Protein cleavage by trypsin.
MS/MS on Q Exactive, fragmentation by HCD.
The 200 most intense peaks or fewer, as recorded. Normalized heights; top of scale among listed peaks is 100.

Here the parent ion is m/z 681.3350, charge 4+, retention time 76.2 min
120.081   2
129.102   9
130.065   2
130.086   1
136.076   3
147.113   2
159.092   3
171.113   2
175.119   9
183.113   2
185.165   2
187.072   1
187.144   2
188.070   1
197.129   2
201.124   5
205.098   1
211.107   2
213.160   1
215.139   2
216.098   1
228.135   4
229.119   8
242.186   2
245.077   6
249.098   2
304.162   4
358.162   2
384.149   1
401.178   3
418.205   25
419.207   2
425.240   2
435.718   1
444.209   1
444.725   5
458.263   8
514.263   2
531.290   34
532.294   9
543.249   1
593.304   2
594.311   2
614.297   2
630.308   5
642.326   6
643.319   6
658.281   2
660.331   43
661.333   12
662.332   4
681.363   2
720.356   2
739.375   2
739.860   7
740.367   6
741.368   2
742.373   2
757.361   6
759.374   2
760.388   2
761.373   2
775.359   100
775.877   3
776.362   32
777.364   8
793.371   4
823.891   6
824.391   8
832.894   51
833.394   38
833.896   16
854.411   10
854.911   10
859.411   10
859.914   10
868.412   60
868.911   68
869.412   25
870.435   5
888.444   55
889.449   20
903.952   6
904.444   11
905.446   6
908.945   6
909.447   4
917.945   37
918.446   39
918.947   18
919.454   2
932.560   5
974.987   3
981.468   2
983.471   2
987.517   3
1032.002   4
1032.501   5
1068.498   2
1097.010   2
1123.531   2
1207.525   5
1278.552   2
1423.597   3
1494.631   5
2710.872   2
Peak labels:
136.076 → imm Y
171.113 → internal AV
175.119 → y(1)
185.165 → internal VL-CO
187.072 → internal AD
187.144 → internal LT-CO
197.129 → internal LT-H2O
201.124 → internal LD-CO
213.160 → internal VL
215.139 → internal LT
228.135 → internal IN
229.119 → internal LD
242.186 → b(2)
245.077 → internal DE
304.162 → y(2)
358.162 → internal LDE
401.178 → y(3)-NH3
418.205 → y(3)
419.207 → y(3) iso1
435.718 → y(7)-H2O++
444.725 → y(7)++
458.263 → b(4)
514.263 → y(4)-NH3
531.290 → y(4)
532.294 → y(4) iso1
614.297 → y(11)-NH3++
630.308 → b(6)
642.326 → y(5)-H2O
660.331 → y(5)
661.333 → y(5) iso1
662.332 → y(5) iso2
739.860 → b(13)++
740.367 → b(13)++ iso1
775.359 → y(6)
776.362 → y(6) iso1
777.364 → y(6) iso2
793.371 → b(7)
823.891 → b(15)-H2O++
824.391 → b(15)-H2O++ iso1
832.894 → b(15)++
833.394 → b(15)++ iso1
833.896 → b(15)++ iso2
859.411 → b(16)-H2O++
859.914 → b(16)-H2O++ iso1
868.412 → b(16)++
868.911 → b(16)++ iso1
869.412 → b(16)++ iso2
870.435 → y(7)-H2O
888.444 → y(7)
889.449 → y(7) iso1
908.945 → b(17)-H2O++
909.447 → b(17)-H2O++ iso1
917.945 → b(17)++
918.446 → b(17)++ iso1
918.947 → b(17)++ iso2
919.454 → b(17)++ iso3
987.517 → y(8)
1032.002 → b(19)++
1032.501 → b(19)++ iso1
Likeliest peptide: KLTDGDYTLDREAADAVLDEINER
Confidence in the match: 99%
PTMs: none
Chemical formula: C114H184N32O45
Calculated monoisotopic mass: 2721.3093 Da
Share of listed intensity explained: 86%
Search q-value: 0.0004
Residues whose order the peaks leave open: K1-L2, T3-D4, G5-D6, T8-A13, A14-D15